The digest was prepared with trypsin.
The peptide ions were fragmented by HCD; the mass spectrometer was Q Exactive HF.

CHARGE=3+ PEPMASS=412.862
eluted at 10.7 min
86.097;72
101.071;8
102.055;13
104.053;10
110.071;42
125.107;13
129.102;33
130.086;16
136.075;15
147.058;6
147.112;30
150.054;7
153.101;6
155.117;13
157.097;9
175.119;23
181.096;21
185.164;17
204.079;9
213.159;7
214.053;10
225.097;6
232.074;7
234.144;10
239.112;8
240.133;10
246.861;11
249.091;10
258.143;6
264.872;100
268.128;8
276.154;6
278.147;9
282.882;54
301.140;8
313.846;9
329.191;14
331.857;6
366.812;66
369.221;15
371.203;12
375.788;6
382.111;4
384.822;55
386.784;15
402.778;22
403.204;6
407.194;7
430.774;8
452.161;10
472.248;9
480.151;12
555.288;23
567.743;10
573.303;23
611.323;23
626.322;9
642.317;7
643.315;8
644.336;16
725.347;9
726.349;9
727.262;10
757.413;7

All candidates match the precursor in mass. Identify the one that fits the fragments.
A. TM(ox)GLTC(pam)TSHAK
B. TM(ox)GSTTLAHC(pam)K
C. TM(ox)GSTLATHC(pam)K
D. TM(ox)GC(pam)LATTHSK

Answer: D, TM(ox)GC(pam)LATTHSK. How many b and y ions match? 2 for A, 2 for B, 2 for C and 9 for D.

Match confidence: high
Fragment matches: imm. L/I (86.097) | imm. M (104.053) | imm. H (110.071) | y(1)-H2O (129.102) | y(1)-NH3 (130.086) | y(1) (147.112) | y(2) (234.144) | b(2) (249.091) | y(5)-H2O²⁺ (278.147) | y(3) (371.203) | prec-NH3³⁺ (407.194) | a(4) (452.161) | y(4) (472.248) | b(4) (480.151) | y(5)-H2O (555.288) | y(5) (573.303) | y(6)-H2O (626.322) | y(6) (644.336) | y(7) (757.413)